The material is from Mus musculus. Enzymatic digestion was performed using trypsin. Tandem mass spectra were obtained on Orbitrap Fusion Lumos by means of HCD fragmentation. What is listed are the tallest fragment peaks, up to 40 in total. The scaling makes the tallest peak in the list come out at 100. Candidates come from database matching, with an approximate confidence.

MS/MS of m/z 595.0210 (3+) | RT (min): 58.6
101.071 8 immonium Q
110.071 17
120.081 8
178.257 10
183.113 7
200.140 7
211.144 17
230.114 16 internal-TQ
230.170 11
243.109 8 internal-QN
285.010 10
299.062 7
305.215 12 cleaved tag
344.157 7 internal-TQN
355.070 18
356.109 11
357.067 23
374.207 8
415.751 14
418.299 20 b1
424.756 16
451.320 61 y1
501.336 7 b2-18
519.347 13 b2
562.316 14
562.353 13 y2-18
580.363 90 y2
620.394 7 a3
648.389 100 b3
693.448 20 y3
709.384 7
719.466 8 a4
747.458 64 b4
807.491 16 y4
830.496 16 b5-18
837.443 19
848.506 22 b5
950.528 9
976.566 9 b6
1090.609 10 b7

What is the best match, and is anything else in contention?
(tmtpro)-LTEVTQNIEK(tmtpro), probability 99%

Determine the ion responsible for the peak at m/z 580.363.
The annotation at m/z 580.363 is y2, which stands for the last 2 residues (EK), charge 1+.